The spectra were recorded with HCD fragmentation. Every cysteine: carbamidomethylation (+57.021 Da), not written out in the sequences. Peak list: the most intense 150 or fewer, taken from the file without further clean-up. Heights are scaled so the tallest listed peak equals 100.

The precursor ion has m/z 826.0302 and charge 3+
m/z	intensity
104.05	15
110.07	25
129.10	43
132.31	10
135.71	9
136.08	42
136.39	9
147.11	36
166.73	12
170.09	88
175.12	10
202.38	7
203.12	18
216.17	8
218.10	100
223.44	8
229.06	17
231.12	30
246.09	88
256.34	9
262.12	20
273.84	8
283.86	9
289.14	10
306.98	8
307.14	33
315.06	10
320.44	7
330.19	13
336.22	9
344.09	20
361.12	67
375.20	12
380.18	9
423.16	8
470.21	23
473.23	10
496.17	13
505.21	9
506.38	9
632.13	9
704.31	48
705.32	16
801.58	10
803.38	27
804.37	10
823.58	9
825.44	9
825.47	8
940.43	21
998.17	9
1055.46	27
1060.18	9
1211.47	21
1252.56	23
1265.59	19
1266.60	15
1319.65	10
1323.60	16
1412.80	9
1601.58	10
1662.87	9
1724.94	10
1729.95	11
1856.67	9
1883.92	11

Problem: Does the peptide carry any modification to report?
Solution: Modifications to report: none.

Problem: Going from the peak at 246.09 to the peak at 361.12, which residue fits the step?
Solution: Between the peaks lies a gap of 115.03, matching aspartate (D), for which the residue mass is 115.03.

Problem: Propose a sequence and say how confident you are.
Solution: NMDYGMQEKNPIDHVSFYCK
Estimated probability: 0.99
Competing matches: none in contention

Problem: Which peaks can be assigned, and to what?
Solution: 104.05 [M immonium] | 110.07 [H immonium] | 129.10 [y1-H2O] | 136.08 [Y immonium] | 147.11 [y1] | 218.10 [a2] | 229.06 [b2-NH3] | 246.09 [b2] | 307.14 [y2] | 344.09 [b3-NH3] | 361.12 [b3] | 470.21 [y3] | 704.31 [y5] | 803.38 [y6] | 940.43 [y7] | 1055.46 [y8] | 1211.47 [b10] | 1265.59 [y10] | 1266.60 [y10 isotope]

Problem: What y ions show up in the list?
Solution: y1, y2, y3, y5, y6, y7, y8 and y10.

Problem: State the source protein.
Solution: Deoxynucleoside triphosphate triphosphohydrolase SAMHD1 (SAMHD1, Q9Y3Z3), residues 504 to 523.

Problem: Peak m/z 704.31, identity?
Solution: You are looking at y5 at m/z 704.31, which corresponds to the last 5 residues (SFYCK), charge 1+.